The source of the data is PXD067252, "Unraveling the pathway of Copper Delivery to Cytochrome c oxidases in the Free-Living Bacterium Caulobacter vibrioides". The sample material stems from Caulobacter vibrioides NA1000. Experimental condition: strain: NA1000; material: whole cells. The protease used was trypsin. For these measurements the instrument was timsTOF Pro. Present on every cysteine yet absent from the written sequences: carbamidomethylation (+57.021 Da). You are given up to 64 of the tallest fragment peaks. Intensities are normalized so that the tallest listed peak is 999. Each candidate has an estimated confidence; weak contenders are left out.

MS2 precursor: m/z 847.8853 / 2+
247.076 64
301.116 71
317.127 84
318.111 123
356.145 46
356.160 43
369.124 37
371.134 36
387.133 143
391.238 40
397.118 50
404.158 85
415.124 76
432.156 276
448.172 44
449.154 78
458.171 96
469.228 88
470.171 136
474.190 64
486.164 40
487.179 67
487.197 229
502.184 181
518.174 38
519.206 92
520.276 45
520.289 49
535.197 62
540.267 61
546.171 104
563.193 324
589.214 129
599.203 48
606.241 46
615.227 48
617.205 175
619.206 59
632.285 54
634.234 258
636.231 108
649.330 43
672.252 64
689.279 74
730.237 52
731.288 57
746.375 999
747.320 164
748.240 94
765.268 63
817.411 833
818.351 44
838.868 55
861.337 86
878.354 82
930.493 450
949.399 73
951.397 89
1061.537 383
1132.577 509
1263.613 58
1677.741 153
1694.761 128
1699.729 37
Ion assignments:
b2	247.076
DAN internal	301.116
ANM internal	317.127
b3	318.111
PEE internal	356.145
y3	391.238
a4	404.158
b4-17	415.124
b4	432.156
PEEL internal	469.228
y4	520.276
a5	535.197
b5-17	546.171
b5	563.193
a6	606.241
b6-17	617.205
y5-17	632.285
b6	634.234
y5	649.330
y6	746.375
b7-17	748.240
b7	765.268
y7	817.411
prec-18^2	838.868
b8-17	861.337
b8	878.354
y8	930.493
b9	949.399
y9	1061.537
y10	1132.577
y11	1263.613
prec	1694.761
Peptide: MDANMAMLAPEELMK
Reliability: 99%
Alternative assignments: nothing close
Modified residues: none
Precursor error: +0.8 ppm
Species: Caulobacter vibrioides
Measured neutral mass: 1693.756 Da
Residues whose order the peaks leave open: M1-D2, L13-K15